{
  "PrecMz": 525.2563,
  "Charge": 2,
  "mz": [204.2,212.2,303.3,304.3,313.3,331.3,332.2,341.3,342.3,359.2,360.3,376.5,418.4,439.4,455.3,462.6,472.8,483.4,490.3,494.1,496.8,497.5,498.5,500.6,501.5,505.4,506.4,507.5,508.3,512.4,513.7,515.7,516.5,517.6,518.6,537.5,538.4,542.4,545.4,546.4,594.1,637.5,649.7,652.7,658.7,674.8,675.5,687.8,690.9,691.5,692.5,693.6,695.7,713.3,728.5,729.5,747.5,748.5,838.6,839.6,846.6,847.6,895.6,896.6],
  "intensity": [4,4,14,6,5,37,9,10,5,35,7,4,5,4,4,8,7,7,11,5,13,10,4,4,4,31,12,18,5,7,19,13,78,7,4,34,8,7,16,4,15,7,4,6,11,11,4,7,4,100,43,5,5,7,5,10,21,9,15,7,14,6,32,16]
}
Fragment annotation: [(204.2, "y2"), (212.2, "b3"), (303.3, "y3"), (331.3, "a4"), (341.3, "b4-H2O"), (359.2, "b4"), (360.3, "b4 13C"), (418.4, "y4"), (505.4, "y5"), (506.4, "y5 13C"), (516.5, "prec-H2O^2+"), (545.4, "b5"), (546.4, "b5 13C"), (691.5, "y6"), (692.5, "y6 13C"), (729.5, "b7-H2O"), (747.5, "b7"), (748.5, "b7 13C"), (838.6, "y7"), (839.6, "y7 13C"), (846.6, "b8"), (847.6, "b8 13C"), (895.6, "y8"), (896.6, "y8 13C")]
Candidates, best first:
1) GPGFWSDVGK - 0.99
Modified residues: none | Formula: C49H68N12O14 | Theoretical neutral mass: 1048.4978 Da | Measured neutral mass: 1048.498 Da | Order taken from the database: G1-P2, G9-K10

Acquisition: Material from Selaginella moellendorffii was analysed. Proteolysis was carried out with trypsin. Which instrument? Orbitrap Fusion Lumos. MS2 resolution: low (0.5 m/z tolerance).